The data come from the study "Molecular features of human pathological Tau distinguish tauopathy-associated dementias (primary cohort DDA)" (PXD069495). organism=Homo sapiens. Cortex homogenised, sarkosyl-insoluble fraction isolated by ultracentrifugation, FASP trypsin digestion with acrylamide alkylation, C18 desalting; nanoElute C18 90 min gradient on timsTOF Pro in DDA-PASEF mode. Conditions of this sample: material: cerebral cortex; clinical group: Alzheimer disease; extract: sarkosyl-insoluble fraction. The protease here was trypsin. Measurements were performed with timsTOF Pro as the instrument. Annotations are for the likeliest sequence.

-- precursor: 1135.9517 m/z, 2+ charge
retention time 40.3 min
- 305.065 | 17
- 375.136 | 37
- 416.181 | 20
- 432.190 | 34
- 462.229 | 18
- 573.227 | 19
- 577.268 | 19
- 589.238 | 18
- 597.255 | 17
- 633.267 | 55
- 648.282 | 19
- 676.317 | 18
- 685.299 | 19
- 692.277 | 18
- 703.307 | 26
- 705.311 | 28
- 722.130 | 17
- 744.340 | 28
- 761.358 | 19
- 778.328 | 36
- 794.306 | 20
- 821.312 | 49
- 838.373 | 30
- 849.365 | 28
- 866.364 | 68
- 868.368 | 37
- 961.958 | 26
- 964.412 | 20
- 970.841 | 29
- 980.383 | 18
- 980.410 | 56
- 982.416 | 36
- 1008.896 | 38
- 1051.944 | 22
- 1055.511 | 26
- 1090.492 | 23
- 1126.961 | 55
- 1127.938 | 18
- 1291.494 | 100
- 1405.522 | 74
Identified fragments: y4 = 462.23, y5 +D = 577.27, y6 +D = 692.28, y7 +E = 821.31, y11 = 1291.49, y12 +N = 1405.52, b4 = 432.19, b7 +AEA = 703.31, b8 +Y = 866.36, b9 +N = 980.41, b7-H2O = 685.30, a8 = 838.37, p-H2O^2 = 1126.96
Peptide matches:
1) ASVC(+71.04)AEAYNPDEEEDDAESR (confidence 0.90)
Elemental formula: C90H135N25O42S; Mass error: -1.3 ppm; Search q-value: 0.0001; Source protein: cAMP-dependent protein kinase type II-beta regulatory subunit (PRKAR2B, P31323); Measured neutral mass: 2269.889 Da